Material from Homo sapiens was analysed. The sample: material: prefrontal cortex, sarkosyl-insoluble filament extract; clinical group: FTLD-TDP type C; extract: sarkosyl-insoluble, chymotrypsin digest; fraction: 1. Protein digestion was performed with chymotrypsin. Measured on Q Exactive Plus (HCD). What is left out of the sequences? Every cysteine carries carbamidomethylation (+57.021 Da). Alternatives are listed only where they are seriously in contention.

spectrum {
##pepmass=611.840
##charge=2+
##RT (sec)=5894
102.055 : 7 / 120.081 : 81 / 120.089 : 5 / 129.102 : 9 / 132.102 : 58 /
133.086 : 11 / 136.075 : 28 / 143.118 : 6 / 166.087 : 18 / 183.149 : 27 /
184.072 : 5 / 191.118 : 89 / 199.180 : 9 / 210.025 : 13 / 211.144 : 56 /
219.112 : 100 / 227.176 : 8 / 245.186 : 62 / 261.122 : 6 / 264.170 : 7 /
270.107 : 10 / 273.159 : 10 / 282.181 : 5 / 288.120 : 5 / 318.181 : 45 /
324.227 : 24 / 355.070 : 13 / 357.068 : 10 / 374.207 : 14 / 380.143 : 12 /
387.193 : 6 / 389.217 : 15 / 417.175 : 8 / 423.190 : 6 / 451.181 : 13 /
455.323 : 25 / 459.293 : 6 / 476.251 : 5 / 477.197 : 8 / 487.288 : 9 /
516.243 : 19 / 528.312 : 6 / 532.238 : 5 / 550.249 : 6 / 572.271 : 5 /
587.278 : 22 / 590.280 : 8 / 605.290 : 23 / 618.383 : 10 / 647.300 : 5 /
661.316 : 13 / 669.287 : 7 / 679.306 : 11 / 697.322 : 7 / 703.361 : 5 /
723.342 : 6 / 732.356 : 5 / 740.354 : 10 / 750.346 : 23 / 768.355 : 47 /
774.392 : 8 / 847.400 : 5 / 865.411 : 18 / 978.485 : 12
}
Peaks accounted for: {"y1 +L": 132.102, "y2 +I": 245.186, "y4 +PL": 455.323, "y5 +Y": 618.383, "b2 +AF": 219.112, "b3 +V": 318.181, "b4 +A": 389.217, "b5 +S": 476.251, "b6 +E": 605.290, "b7 +Y": 768.355, "b8 +P": 865.411, "b9 +L": 978.485, "y2-18": 227.176, "b6-18": 587.278, "b7-18": 750.346, "b8-18": 847.400, "a2": 191.118, "int PL-28": 183.149, "int PL": 211.144, "int YP": 261.122, "int ASE-18": 270.107, "int ASE": 288.120, "int PLI": 324.227, "int YPL": 374.207, "int SEY": 380.143, "int ASEY": 451.181, "int SEYP": 477.197, "int YPLI": 487.288, "immonium E": 102.055, "immonium F": 120.081, "immonium Y": 136.075}
Peptide call: AFVASEYPLIL
Certainty: secure
Close rivals: none found
PTMs: none; Chemical formula: C60H91N11O16; Theoretical neutral mass: 1221.6645 Da; Matched intensity: 76%; Cleavages seen: 9 of 10; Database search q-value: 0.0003; Protein match: Inactive phospholipase C-like protein 1 (PLCL1, Q15111); Precursor neutral mass: 1221.665 Da; Order not shown by the fragments: A1-F2